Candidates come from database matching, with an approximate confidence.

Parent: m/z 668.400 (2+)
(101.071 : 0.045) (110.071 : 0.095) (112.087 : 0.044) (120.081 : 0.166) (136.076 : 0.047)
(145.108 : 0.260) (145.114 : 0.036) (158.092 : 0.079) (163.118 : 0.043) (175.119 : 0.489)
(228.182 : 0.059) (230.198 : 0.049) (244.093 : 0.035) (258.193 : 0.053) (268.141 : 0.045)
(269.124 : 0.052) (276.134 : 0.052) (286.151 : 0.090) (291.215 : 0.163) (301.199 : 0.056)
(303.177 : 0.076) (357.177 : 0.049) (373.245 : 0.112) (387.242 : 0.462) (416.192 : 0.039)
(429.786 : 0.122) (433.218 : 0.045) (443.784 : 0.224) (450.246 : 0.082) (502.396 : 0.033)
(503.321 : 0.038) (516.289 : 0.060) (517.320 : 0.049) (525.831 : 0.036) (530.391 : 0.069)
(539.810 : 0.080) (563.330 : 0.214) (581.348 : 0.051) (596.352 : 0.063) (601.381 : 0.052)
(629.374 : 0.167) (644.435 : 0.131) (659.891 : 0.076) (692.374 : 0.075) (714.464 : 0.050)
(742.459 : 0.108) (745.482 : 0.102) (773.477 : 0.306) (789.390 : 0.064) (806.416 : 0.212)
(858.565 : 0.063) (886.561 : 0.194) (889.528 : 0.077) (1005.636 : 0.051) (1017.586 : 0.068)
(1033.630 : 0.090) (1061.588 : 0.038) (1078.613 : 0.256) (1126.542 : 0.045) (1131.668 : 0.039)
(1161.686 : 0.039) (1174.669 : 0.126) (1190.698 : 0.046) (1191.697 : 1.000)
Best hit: (itraq4)-LK(itraq4)NELFQR
Match probability: 99%
Modifications: an iTRAQ 4-plex tag on the N-terminus and an iTRAQ 4-plex tag on K2 | Molecular formula: C55[13C]6H102N16[15N]2O15 | Backbone bonds with an ion: 7 of 7 | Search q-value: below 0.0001 | Protein match: Hydroxyacyl-coenzyme A dehydrogenase, mitochondrial (Hadh, Q61425) | Protein's organism: Mus musculus | Neutral mass: 1334.785 Da
Fragment matches: 101.071 = Q immonium, 112.087 = R-NH3 immonium, 120.081 = F immonium, 145.108 = cleaved tag, 158.092 = y1-NH3, 175.119 = y1, 230.198 = a1, 244.093 = internal NE, 258.193 = b1, 276.134 = internal FQ, 286.151 = y2-NH3, 303.177 = y2, 357.177 = internal NEL, 387.242 = b4^2, 433.218 = y3-NH3, 443.784 = b5^2, 450.246 = y3, 502.396 = a2, 516.289 = internal K(itraq4)NE, 517.320 = b6^2, 530.391 = b2, 539.810 = y7^2, 563.330 = y4, 581.348 = b7^2, 629.374 = internal K(itraq4)NEL, 644.435 = b3, 659.891 = precursor-NH3^2, 692.374 = y5, 745.482 = a4, 773.477 = b4, 789.390 = y6-NH3, 806.416 = y6, 858.565 = a5, 886.561 = b5, 1005.636 = a6, 1033.630 = b6, 1061.588 = y7-NH3, 1078.613 = y7, 1161.686 = b7

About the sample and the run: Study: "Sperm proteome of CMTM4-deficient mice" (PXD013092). In terms of species, the sample is from Mus musculus. Recorded for this sample: material: sperm; itraq mix: Cmtm4 knockout and wild type. Proteins were proteolysed with trypsin. Tandem mass spectra were obtained on Q Exactive.